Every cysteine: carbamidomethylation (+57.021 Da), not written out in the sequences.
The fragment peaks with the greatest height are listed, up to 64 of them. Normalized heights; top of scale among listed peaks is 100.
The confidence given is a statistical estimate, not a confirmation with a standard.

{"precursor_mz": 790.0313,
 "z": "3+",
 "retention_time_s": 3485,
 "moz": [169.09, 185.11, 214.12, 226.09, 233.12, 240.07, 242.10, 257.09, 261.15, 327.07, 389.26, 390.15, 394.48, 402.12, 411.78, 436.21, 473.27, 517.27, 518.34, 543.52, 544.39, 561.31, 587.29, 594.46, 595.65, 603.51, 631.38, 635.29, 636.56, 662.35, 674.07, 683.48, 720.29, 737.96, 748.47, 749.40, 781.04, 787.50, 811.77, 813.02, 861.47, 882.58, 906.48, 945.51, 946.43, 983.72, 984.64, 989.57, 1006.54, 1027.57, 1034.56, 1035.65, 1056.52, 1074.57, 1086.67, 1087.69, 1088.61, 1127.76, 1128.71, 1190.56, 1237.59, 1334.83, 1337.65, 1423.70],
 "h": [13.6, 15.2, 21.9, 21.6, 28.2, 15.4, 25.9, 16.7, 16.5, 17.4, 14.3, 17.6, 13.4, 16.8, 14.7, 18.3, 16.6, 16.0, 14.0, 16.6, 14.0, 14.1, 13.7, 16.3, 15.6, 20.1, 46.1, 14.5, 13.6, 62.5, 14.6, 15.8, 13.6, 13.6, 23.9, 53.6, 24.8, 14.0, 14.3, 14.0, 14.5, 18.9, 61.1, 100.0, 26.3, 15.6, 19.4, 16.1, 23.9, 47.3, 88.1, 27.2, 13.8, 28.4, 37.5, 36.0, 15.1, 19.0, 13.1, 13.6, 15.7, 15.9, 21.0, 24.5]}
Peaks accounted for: 402.12 y3 +SCK(+8), 662.35 y5 +PY, 749.40 y6 +S, 945.51 y8 +PV, 473.27 y8²⁺, 1074.57 y9 +E, 1237.59 y10 +Y, 631.38 b5, 906.48 b7 +CD, 1034.56 b8 +Q, 1423.70 b11 +PYE, 1027.57 b17²⁺, 1056.52 y9-H2O, 1006.54 a8, 946.43 y8 13C, 1035.65 b8 13C
Match: R(+10)GFFICDQPYEPVSPYSCK(+8), 99%
PTMs: a heavy SILAC label on R1 and a heavy SILAC label on K19 | Formula: C94[13C]12H152N20[15N]6O31S2 | Explained intensity: 44% | Bonds covered: 10 of 18 | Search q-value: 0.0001 | Measured neutral mass: 2367.072 Da | Residues whose order the peaks leave open: R1-I5, C6-D7, P12-V13, P15-Y16, C18-K19

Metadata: The sample derives from Homo sapiens. The sample: strain: HEK293 Flp-In T-REx; material: whole cell lysate; medium: SILAC DMEM high glucose with 10% dialyzed FBS; time: 72 h after siRNA transfection; silac mix: TRABD siRNA versus non-targeting siRNA. The digesting enzyme was trypsin. Spectra from Orbitrap Ascend, fragmentation method HCD. Expect fragment mass errors of up to 0.5 m/z.